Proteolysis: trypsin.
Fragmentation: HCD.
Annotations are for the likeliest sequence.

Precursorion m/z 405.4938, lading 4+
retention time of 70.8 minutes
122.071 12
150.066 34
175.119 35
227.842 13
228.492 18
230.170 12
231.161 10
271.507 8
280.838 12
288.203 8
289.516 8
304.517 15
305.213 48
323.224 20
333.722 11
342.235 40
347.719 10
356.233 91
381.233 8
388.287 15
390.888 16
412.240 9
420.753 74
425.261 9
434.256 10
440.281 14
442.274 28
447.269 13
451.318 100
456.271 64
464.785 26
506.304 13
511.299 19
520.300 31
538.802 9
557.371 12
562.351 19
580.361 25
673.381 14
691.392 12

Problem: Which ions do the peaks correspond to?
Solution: b1++ 231.161, b4+++ 280.838, b5+++ 304.517, tag ion 305.213, b3-NH3++ 347.719, b3++ 356.233, b4-NH3++ 412.240, b4++ 420.753, b5-H2O++ 447.269, y1+ 451.318, b5++ 456.271, b6-H2O++ 511.299, b6++ 520.300, b2-NH3+ 557.371, y2-H2O+ 562.351, y2+ 580.361, y3-NH3+ 691.392

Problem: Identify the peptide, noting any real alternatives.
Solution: (tmtpro)-RLHEAQEK(tmtpro) - confident, 99%

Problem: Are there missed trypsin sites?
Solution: Count: 1. Location: after R1.